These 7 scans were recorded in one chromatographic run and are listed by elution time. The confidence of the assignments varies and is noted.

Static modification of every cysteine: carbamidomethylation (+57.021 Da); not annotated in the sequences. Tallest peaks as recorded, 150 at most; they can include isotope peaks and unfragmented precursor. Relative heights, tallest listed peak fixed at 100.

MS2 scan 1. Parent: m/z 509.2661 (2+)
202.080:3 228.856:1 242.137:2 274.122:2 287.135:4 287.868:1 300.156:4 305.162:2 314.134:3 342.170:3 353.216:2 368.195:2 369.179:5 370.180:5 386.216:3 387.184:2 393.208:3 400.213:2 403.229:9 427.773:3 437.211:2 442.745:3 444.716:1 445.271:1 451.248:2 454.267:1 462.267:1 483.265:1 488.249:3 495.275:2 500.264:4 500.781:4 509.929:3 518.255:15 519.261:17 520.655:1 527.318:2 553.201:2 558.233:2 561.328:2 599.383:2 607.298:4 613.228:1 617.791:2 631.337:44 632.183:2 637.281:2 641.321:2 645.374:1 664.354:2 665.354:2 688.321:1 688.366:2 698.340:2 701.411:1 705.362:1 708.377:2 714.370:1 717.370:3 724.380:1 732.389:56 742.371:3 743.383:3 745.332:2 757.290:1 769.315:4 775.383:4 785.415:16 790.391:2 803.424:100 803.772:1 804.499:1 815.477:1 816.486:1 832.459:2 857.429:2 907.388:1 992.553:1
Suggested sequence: DVATIDVER - 99%
Explained peaks: 403.229 = y3; 518.255 = y4; 631.337 = y5; 732.389 = y6; 803.424 = y7; 387.184 = b4; 500.264 = b5; 714.370 = b7; 287.135 = y2-17; 785.415 = y7-18; 393.208 = y7-18^2+; 442.745 = y8-18^2+; 369.179 = b4-18

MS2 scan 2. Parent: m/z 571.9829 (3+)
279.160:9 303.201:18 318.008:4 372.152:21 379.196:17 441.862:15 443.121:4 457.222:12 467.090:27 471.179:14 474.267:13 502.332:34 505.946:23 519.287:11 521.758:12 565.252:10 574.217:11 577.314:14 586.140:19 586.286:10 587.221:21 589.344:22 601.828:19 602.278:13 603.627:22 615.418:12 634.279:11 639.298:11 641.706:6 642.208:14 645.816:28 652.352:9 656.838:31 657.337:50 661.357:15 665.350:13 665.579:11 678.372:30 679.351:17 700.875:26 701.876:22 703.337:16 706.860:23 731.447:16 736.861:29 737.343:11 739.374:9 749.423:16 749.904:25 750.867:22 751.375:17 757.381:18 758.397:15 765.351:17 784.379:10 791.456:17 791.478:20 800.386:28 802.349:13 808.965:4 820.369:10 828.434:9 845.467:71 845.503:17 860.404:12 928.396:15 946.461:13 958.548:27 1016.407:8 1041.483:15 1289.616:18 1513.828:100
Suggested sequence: VTLAQNELN[Deamidated]DLVQKK - 55%
Explained peaks: 502.332 = y4; 615.418 = y5; 845.467 = y7; 958.548 = y8; 665.350 = y11^2+; 700.875 = y12^2+; 1513.828 = y13; 828.434 = y7-17; 656.838 = y11-17^2+; 739.374 = b7-17; 372.152 = internal QNE

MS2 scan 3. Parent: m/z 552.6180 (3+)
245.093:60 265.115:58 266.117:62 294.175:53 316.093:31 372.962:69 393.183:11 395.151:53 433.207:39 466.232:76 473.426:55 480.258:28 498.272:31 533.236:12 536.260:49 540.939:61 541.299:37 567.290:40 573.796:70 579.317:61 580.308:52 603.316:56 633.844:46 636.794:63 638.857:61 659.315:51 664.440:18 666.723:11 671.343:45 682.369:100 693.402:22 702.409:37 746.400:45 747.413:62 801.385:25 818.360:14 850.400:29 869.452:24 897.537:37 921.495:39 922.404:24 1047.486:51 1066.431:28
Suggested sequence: YESLNKN[Deamidated]NIIGDFK - 45%; YESLN[Deamidated]KNNIIGDFK - 35%
These differ only in where the modification sits.
Explained peaks for the leading candidate: 466.232 = y4; 579.317 = y5; 638.857 = y11^2+; 682.369 = y12^2+; 850.400 = b7; 573.796 = y10-17^2+; 433.207 = internal IGDF

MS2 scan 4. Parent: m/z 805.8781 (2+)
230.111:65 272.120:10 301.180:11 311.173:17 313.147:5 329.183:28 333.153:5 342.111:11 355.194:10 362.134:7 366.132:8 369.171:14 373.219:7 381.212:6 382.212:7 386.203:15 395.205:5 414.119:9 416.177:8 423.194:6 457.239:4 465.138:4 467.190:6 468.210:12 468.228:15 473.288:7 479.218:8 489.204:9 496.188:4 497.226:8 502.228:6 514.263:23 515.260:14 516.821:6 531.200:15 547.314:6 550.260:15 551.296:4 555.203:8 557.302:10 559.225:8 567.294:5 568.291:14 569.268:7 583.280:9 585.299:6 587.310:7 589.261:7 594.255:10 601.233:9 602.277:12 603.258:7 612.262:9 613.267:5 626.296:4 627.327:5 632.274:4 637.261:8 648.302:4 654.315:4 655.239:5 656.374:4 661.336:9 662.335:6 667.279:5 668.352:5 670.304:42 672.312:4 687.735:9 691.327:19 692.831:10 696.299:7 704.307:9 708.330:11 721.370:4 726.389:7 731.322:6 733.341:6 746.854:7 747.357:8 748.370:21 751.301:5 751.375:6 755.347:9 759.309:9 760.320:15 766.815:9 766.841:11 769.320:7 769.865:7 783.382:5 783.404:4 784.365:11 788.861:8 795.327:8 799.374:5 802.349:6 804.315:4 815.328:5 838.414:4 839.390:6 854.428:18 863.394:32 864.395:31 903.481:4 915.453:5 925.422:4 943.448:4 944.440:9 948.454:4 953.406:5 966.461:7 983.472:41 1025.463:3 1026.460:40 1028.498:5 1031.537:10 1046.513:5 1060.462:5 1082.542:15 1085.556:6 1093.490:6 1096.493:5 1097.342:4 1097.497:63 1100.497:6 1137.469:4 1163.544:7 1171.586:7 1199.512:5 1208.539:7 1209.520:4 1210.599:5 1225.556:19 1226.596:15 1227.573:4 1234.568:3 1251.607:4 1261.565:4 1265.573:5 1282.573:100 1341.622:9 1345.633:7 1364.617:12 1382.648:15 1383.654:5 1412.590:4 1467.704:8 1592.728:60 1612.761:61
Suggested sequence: TQVGQAYN[Deamidated]SFYGFK - 99%
Explained peaks: 661.336 = y5; 1026.460 = y8; 1225.556 = y10; 1282.573 = y11; 691.327 = y12^2+; 755.347 = y13^2+; 230.111 = b2; 329.183 = b3; 386.203 = b4; 514.263 = b5; 585.299 = b6; 748.370 = b7; 863.394 = b8; 1097.497 = b10; 423.194 = y7-18^2+; 1208.539 = y10-17; 1364.617 = y12-17; 311.173 = b3-18; 567.294 = b6-18; 557.302 = a6; 366.132 = internal YN[Deamidated]S; 662.335 = y5 isotope; 864.395 = b8 isotope

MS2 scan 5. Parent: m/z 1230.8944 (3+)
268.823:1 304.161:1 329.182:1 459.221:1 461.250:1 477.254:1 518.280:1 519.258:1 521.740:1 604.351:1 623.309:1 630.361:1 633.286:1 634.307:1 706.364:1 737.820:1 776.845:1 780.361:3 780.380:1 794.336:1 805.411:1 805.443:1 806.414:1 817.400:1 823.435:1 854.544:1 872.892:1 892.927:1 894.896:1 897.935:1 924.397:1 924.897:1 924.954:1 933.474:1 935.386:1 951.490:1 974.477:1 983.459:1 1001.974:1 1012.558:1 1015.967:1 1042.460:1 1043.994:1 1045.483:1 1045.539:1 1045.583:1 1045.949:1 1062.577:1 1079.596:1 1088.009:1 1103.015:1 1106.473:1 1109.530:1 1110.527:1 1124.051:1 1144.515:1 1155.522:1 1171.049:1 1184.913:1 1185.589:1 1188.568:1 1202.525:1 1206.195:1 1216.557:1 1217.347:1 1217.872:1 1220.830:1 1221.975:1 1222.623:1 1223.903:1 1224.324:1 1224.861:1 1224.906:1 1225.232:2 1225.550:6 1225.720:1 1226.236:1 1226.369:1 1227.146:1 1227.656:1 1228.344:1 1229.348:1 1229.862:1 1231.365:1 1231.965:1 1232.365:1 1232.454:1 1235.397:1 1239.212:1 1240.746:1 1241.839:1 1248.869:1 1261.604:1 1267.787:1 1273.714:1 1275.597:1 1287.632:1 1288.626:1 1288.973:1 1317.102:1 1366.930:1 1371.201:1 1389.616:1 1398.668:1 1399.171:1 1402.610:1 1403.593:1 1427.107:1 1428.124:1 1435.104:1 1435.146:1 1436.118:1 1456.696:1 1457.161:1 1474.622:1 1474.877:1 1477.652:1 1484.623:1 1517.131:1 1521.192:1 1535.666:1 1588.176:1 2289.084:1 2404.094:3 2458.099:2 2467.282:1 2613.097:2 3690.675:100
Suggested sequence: LNFTFTVQKPEYDNFTGTNADGSTFDFN[Deamidated]GNTAR - 50%; LNFTFTVQKPEYDNFTGTNADGSTFDFNGN[Deamidated]TAR - 10%
These differ only in where the modification sits.
Explained peaks for the leading candidate: 461.250 = y4; 633.286 = y6; 780.361 = y7; 1042.460 = y9; 521.740 = y9^2+; 1402.610 = y13; 794.336 = y15^2+; 623.309 = b5; 823.435 = b7; 951.490 = b8; 1079.596 = b9; 1001.974 = b17^2+; 1109.530 = b19^2+; 2289.084 = b20; 2404.094 = b21; 1398.668 = b25^2+; 1045.949 = y20-17^2+; 459.221 = b4-17; 706.364 = b6-18; 805.411 = b7-18; 806.414 = b7-17; 933.474 = b8-18; 1062.577 = b9-17; 1043.994 = b18-17^2+; 1389.616 = b25-18^2+; 1521.192 = b27-17^2+; 1225.232 = p-17^3+; 3690.675 = p; 1399.171 = b25^2+ isotope

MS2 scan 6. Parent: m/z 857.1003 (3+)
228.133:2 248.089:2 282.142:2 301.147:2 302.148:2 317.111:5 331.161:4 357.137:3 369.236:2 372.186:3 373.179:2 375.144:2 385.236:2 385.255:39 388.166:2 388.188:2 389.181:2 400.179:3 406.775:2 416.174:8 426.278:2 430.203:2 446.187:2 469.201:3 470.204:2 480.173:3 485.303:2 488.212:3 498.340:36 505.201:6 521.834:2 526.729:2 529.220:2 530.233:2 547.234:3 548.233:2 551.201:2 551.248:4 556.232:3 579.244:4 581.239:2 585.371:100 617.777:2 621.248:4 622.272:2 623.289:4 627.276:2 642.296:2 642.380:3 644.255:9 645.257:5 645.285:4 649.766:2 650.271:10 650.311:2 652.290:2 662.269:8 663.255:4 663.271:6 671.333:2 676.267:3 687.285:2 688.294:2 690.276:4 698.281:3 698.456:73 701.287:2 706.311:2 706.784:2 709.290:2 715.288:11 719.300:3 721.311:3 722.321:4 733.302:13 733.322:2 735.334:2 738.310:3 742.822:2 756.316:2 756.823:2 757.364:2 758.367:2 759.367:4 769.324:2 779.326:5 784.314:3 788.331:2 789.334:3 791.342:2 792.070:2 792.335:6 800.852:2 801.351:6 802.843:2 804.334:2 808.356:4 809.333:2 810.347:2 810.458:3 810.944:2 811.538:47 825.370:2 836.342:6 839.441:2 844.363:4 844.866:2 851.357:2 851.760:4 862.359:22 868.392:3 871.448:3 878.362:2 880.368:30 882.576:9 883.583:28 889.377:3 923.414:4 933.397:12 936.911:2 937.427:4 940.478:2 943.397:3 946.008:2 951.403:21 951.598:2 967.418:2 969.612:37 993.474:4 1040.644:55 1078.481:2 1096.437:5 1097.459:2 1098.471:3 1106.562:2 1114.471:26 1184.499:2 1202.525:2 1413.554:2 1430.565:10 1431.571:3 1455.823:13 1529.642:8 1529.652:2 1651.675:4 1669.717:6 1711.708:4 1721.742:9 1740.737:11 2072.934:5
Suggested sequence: ATGTDTDAFAYSN[Deamidated]GGVASALISLPLR - 95%
Explained peaks: 385.255 = y3; 498.340 = y4; 585.371 = y5; 698.456 = y6; 811.538 = y7; 882.576 = y8; 969.612 = y9; 485.303 = y9^2+; 1040.644 = y10; 1455.823 = y15; 331.161 = b4; 446.187 = b5; 547.234 = b6; 662.269 = b7; 733.302 = b8; 880.368 = b9; 951.403 = b10; 1114.471 = b11; 1430.565 = b15; 1529.642 = b16; 951.598 = y9-18; 946.008 = y19-17^2+; 529.220 = b6-18; 644.255 = b7-18; 715.288 = b8-18; 862.359 = b9-18; 933.397 = b10-18; 1413.554 = b15-17; 1669.717 = b18-18; 1740.737 = b19-18; 923.414 = a10; 228.133 = internal GVA; 317.111 = internal SN[Deamidated]GG; 548.233 = b6 isotope; 645.257 = b7-18 isotope; 663.271 = b7 isotope; 1431.571 = b15 isotope

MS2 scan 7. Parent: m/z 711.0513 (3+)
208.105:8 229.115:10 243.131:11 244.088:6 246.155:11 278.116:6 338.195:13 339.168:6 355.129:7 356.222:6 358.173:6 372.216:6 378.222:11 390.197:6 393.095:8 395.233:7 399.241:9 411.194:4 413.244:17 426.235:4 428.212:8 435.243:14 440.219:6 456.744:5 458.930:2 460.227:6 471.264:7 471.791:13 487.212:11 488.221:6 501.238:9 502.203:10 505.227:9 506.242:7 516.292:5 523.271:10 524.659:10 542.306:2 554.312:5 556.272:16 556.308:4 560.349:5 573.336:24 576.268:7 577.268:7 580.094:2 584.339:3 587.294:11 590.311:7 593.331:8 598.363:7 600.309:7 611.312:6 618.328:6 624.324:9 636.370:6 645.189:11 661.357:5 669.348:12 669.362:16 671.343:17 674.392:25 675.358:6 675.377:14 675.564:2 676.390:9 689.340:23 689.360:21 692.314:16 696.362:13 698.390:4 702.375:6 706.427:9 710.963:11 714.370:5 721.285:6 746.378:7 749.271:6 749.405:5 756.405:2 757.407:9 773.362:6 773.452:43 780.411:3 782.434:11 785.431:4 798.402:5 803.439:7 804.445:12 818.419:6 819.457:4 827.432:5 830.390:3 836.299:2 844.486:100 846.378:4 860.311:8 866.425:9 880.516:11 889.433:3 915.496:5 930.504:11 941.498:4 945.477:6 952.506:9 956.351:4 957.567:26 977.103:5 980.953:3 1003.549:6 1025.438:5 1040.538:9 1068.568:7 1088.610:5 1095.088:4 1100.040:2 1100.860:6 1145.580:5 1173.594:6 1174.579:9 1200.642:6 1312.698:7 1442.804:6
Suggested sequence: EVFEIALQNEIAVTQAINK picked at isotope +1 - 80%; EVFEIALQ[Deamidated]NEIAVTQAINK - 5%
The 1 Da shift has two readings: isotope or deamidation.
Explained peaks for the leading candidate: 573.336 = y5; 674.392 = y6; 773.452 = y7; 844.486 = y8; 957.567 = y9; 1200.642 = y11; 229.115 = b2; 505.227 = b4; 689.360 = b6; 930.504 = b8; 1173.594 = b10; 556.308 = y5-17; 378.222 = y7-18^2+; 804.445 = y15-18^2+; 358.173 = b3-18; 487.212 = b4-18; 600.309 = b5-18; 671.343 = b6-18; 661.357 = a6; 1145.580 = a10; 428.212 = internal NEIA

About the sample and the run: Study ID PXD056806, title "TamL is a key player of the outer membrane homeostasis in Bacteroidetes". Sampled organism(s): Flavobacterium johnsoniae. The sample: medium: CYE medium. Digested with trypsin. The instrument used was timsTOF Pro.